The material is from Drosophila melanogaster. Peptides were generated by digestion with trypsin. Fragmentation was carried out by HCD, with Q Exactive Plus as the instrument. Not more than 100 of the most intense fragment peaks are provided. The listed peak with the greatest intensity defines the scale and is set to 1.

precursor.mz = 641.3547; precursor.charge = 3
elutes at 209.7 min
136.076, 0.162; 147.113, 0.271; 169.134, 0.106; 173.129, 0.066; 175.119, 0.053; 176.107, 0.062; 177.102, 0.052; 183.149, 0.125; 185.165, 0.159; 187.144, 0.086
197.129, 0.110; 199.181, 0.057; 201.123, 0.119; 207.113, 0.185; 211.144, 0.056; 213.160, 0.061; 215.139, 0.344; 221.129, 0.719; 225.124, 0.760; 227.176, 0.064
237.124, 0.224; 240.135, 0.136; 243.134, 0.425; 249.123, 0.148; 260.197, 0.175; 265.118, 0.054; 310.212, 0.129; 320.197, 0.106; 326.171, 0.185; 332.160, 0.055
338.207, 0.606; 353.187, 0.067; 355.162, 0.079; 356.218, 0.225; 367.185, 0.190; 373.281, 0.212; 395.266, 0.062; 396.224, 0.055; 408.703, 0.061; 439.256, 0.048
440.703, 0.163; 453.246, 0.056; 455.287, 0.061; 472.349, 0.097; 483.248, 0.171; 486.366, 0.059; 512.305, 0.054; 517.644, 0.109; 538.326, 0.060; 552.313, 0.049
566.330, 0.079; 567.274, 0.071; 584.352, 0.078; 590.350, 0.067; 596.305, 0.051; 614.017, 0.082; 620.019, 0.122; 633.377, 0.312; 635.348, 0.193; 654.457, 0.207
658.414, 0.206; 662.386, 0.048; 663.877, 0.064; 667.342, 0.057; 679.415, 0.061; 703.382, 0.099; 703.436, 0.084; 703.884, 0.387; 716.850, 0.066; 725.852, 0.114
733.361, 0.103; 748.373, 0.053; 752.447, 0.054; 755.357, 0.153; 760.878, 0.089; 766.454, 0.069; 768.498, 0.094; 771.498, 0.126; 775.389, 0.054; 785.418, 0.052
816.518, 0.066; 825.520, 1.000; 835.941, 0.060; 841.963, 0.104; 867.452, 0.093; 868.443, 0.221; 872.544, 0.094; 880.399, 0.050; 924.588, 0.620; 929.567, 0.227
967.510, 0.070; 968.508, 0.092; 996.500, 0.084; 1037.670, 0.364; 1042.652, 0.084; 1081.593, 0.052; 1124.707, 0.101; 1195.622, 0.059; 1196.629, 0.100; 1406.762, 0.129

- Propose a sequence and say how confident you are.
  [Gln->pyro-Glu]-QKDGALHM[Oxidation]IGTLADVLLK (99%)

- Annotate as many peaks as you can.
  {"147.113": "y1+", "187.144": "y3++", "240.135": "b2+", "260.197": "y2+", "355.162": "b3+", "367.185": "b7++", "373.281": "y3+", "440.703": "b8++", "472.349": "y4+", "567.274": "b11-H2O++", "596.305": "b6+", "620.019": "p-CH4SO+++", "635.348": "p-H2O+++", "658.414": "y6+", "663.877": "y12++", "716.850": "b14-H2O++", "725.852": "b14++", "733.361": "b7+", "771.498": "y7+", "775.389": "b15++", "841.963": "y16++", "872.544": "y8+", "880.399": "b8+", "929.567": "y9+", "1042.652": "y10+"}

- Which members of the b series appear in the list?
  b2, b3, b6, b7, b8, b14 and b15.

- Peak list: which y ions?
  y1, y2, y3, y4, y6, y7, y8, y9, y10, y12 and y16.